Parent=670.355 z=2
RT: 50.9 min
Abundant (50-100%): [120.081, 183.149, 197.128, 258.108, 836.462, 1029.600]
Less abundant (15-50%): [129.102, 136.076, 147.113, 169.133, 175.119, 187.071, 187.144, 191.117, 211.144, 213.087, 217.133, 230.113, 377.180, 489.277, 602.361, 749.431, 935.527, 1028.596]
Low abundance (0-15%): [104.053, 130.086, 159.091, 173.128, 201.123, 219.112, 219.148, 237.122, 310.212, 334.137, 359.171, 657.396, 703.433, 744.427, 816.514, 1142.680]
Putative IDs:
#1 ADAFVSFLSQVR, 0.99
Calculated monoisotopic mass: 1338.6932 Da; Share of listed intensity explained: 39%; Backbone bonds with an ion: 8 of 11; From protein: Nuclear pore complex protein (PCOR1329_LOCUS33021, A0ABN9SVR8); Observed mass: 1338.695 Da; Residues whose order the peaks leave open: A1-D2, S9-V11
Peak identities: 120.081: imm. F, 175.119: y1, 187.071: b2, 230.113: a3, 258.108: b3, 334.137: internal DAF, 489.277: y4, 602.361: y5, 749.431: y6, 836.462: y7, 935.527: y8

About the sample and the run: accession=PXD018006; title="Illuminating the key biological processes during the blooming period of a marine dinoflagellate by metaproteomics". The sample under study is from Prorocentrum donghaiense. Sample conditions: material: cells (field phytoplankton); setting: coastal sea, dinoflagellate bloom area; extract: tryptic peptides, high-pH reversed-phase fraction. Digestion of the proteins employed trypsin. Note that the data were acquired on Q Exactive HF with HCD fragmentation.